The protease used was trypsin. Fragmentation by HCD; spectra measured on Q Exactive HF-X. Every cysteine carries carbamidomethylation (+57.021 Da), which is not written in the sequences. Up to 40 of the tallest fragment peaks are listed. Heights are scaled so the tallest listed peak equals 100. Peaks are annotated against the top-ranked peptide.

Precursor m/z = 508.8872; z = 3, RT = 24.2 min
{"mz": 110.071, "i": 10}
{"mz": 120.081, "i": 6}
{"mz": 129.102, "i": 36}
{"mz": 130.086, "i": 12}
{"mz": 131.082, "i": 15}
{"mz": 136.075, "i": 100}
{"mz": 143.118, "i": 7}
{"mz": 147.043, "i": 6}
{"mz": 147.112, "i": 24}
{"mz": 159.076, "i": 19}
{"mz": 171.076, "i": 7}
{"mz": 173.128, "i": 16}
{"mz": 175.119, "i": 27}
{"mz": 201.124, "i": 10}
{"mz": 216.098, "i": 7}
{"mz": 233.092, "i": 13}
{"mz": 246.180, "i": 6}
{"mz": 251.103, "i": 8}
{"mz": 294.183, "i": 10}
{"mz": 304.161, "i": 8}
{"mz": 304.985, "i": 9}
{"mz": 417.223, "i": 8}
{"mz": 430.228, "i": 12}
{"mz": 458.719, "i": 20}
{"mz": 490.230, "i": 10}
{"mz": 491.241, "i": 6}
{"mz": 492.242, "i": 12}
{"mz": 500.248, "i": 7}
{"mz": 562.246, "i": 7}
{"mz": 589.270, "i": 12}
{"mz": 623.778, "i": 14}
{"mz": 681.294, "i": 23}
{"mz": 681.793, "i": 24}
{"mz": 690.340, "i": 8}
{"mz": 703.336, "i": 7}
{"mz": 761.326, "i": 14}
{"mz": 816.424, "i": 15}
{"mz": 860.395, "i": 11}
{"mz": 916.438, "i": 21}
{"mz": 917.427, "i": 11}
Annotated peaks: 175.119 (y_1), 304.161 (y_2), 562.246 (y_4), 690.340 (y_5), 916.438 (y_7), 458.719 (y_7²⁺), 623.778 (y_10²⁺), 681.294 (y_11²⁺), 251.103 (a_2), 136.075 (immonium Y), 681.793 (y_11²⁺ isotope)
Peptide: YDDTNPEKEEER (high, 99%)
Modified residues: none
Molecular formula: C62H93N17O28
Theoretical neutral mass: 1523.6376 Da
Mass error: +1.4 ppm
Intensity explained: 43%
Backbone bonds with an ion: 7 of 11
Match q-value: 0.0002
Residues the ladder does not order: D3-N5, P6-E7